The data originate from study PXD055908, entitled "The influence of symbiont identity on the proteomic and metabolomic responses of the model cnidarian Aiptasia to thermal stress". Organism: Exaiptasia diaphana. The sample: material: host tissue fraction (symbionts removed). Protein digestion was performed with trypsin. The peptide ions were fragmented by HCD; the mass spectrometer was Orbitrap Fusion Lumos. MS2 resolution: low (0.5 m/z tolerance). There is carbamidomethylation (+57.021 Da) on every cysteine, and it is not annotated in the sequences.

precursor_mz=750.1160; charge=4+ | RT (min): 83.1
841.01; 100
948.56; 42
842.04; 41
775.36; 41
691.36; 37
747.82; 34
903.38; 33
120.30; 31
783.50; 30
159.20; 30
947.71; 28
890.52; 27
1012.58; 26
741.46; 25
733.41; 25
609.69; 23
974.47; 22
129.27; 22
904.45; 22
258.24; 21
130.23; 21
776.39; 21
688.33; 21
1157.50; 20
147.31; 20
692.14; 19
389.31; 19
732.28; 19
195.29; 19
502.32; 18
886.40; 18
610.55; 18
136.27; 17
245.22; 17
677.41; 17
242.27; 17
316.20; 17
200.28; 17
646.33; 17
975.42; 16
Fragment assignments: y3 +LEK 389.31 | y3 2+ 195.29 | y4 +L 502.32 | y5 +W 688.33 | y6 +S 775.36 | y7 +Q 903.38 | y8 +A 974.47 | b12 2+ 691.36 | b13 2+ +L 747.82 | b14 2+ +A 783.50 | b15 2+ +D 841.01 | b17 2+ +VD 947.71 | b18 2+ +E 1012.58 | y7-NH3 886.40 | b11 2+ or y10 2+ 609.69 | y15 2+ or b16 2+ 890.52 | y6 isotope 776.39 | y7 isotope 904.45 | y8 isotope 975.42
Candidate: GHLDDSLQSHQYLADVDEAQSWLLEK (99%)
Modified residues: none; Elemental formula: C131H197N35O46; Theoretical neutral mass: 2996.4152 Da; Matched intensity: 54%; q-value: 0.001; Taxon: Exaiptasia diaphana; Observed mass: 2996.435 Da